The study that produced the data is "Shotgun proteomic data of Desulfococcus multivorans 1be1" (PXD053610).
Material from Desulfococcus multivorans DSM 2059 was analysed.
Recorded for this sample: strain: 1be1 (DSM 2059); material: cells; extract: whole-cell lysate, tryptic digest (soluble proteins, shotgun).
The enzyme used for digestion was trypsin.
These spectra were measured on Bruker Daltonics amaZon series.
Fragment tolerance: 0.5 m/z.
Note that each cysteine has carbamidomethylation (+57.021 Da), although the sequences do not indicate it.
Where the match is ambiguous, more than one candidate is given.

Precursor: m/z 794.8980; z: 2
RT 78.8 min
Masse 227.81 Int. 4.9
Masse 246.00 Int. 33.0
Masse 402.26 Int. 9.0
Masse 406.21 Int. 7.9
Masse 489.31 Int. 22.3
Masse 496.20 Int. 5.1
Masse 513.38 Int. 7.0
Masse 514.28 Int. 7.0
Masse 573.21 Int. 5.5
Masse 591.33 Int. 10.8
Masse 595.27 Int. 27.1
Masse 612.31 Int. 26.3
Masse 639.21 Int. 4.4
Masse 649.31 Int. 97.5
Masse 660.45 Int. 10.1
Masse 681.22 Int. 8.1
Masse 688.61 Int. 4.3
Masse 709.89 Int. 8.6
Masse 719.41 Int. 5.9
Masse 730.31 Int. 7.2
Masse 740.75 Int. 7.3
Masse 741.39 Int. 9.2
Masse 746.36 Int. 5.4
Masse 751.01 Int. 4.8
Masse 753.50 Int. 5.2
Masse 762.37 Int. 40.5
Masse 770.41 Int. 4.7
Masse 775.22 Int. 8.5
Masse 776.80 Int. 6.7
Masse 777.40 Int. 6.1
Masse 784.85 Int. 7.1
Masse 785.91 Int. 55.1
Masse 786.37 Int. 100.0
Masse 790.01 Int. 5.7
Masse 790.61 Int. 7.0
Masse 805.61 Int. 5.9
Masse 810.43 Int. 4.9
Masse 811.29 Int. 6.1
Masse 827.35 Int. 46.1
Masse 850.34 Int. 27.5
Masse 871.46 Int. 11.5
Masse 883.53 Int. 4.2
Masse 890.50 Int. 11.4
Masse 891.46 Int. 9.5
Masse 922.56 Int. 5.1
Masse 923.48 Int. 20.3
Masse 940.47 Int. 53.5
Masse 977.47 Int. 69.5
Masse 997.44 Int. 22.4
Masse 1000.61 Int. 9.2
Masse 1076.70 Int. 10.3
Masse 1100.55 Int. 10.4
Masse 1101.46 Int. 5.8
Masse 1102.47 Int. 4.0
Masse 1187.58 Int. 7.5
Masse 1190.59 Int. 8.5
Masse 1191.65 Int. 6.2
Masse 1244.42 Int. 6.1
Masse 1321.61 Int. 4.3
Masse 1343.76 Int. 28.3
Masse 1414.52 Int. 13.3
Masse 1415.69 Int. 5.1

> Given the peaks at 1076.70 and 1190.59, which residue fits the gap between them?
Gap of 113.89 observed, consistent with residue mass 114.04 for asparagine (N).

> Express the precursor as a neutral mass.
A neutral mass of 1587.781 Da follows from (m/z − 1.00728) × 2.

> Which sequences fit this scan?
VAVENVSQICSGVAR [0.99]

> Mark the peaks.
786.37 (p-H2O^2), 649.31 (y6), 977.47 (y9), 940.47 (b9), 827.35 (b8), 762.37 (y7), 246.00 (y2), 1343.76 (b13), 595.27 (b6-NH3), 612.31 (b6), 489.31 (y5), 923.48 (b9-NH3), 890.50 (y8), 1100.55 (b10), 1076.70 (y10), 660.45 (y12^2), 402.26 (y4), 709.89 (y13^2), 1190.59 (y11), 1187.58 (b11), 513.38 (b5), 1191.65 (y11 M+1), 1101.46 (b10 M+1), 496.20 (b5-NH3), 922.56 (b9-H2O), 810.43 (b8-NH3)

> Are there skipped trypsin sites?
No.

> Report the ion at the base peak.
At m/z 786.37 the ion is p-H2O^2, which denotes the whole peptide after loss of water.